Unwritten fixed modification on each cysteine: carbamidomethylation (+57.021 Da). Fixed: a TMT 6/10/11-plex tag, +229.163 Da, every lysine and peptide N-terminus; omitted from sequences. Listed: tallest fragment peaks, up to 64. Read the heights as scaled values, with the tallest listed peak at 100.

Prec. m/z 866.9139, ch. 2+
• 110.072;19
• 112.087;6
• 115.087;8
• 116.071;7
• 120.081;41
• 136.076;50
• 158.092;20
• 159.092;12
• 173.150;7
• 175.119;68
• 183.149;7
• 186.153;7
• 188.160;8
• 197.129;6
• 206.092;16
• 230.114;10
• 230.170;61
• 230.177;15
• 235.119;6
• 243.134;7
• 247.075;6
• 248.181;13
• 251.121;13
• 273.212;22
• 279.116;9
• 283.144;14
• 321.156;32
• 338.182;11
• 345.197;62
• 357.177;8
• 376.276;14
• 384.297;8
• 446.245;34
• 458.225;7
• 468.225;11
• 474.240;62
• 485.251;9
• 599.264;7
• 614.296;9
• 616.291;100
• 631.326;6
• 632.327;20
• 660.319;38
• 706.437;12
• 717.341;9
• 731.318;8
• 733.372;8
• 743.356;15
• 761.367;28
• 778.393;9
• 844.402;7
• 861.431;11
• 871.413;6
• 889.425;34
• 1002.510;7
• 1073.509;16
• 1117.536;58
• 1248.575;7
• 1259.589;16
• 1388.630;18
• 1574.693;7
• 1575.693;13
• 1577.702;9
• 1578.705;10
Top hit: DEWTQLDMFYR
Estimated confidence: 0.99
Mods: only the fixed ones; Monoisotopic mass: 1731.8129 Da; Error: +0.2 ppm; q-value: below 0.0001; Source protein: L-aminoadipate-semialdehyde dehydrogenase-phosphopantetheinyl transferase (AASDHPPT, Q9NRN7); Protein positions: 165-175; Measured neutral mass: 1731.813 Da; Order not fixed by the main ion series: none
Marked peaks:
imm R-NH3: 112.087
imm F: 120.081
imm Y: 136.076
y1-NH3+: 158.092
imm W: 159.092
y1+: 175.119
int. TQ: 230.114
tag ion: 230.170
int. DM: 247.075
int. MF-CO: 251.121
int. MF: 279.116
y2-NH3+: 321.156
y2+: 338.182
b1+: 345.197
int. QLD: 357.177
a2+: 446.245
int. TQLD: 458.225
y3-NH3+: 468.225
b2+: 474.240
y3+: 485.251
y4-NH3+: 599.264
y4+: 616.291
a3+: 632.327
b3+: 660.319
y5+: 731.318
a4+: 733.372
b4-H2O+: 743.356
b4+: 761.367
y6+: 844.402
a5+: 861.431
b5-H2O+: 871.413
b5+: 889.425
b6+: 1002.510
y8+: 1073.509
b7+: 1117.536
b8+: 1248.575
y9+: 1259.589
y10+: 1388.630

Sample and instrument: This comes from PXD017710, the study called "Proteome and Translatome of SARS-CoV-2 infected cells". Organism(s): Homo sapiens. Recorded for this sample: run type: fraction series; material: cells; fraction: 4. Protease: trypsin. Precursors were fragmented using HCD; instrument: Q Exactive HF.